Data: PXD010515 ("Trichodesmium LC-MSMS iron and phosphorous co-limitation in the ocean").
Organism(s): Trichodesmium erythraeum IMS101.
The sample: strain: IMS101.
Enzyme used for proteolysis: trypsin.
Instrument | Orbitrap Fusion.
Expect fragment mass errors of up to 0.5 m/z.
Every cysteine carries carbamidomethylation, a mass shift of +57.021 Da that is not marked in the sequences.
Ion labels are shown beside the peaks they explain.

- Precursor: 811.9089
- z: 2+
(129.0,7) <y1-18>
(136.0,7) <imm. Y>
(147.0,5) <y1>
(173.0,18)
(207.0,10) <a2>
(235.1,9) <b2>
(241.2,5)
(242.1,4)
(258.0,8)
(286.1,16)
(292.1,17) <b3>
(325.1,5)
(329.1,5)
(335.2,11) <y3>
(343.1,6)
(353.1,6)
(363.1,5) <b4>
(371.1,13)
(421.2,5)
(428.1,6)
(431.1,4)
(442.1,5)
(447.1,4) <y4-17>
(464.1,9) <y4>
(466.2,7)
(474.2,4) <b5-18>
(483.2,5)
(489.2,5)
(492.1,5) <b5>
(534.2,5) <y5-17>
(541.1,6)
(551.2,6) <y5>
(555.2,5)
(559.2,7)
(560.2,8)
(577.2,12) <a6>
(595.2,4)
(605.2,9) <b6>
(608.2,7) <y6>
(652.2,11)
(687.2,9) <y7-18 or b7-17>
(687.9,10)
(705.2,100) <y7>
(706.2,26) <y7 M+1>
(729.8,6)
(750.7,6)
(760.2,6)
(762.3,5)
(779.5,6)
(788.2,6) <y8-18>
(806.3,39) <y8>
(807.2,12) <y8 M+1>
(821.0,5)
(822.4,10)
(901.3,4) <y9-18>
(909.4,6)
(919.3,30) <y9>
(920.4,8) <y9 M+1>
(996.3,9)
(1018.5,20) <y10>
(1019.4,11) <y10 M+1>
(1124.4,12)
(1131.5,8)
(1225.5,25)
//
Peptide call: AYGAELVLTPGSEGMK (firm, 99%)
Modified residues: none | Molecular formula: C71H115N17O24S | Theoretical neutral mass: 1621.8022 Da | Explained intensity: 59% | Taxon: Trichodesmium erythraeum